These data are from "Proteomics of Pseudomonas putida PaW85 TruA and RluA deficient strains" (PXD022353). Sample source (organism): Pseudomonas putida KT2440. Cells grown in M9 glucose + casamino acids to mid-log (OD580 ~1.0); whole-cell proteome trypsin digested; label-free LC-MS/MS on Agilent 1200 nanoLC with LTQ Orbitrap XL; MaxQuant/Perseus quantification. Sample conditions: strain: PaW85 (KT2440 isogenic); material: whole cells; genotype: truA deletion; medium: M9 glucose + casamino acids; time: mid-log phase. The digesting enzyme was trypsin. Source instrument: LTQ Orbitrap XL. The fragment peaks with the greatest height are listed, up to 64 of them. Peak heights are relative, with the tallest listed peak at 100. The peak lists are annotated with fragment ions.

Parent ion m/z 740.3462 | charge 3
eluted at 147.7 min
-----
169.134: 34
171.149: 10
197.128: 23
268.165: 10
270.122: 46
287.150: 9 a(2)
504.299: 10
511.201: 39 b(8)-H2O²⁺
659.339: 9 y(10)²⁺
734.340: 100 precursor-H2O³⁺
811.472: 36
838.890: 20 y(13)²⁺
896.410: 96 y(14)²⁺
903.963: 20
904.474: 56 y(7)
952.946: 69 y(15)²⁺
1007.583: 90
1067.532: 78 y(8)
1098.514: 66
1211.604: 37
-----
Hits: {"QWLDEDDHLYEETLREK": 0.90}
PTMs: none
Precursor mass error: -0.5 ppm
Share of listed intensity explained: 56%
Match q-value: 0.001
From protein: Protein translocase subunit SecA (secA, Q88N69)
Protein's organism: Pseudomonas putida
Order not fixed by the main ion series: Q1-W2, E5-D7, H8-L9, E11-K17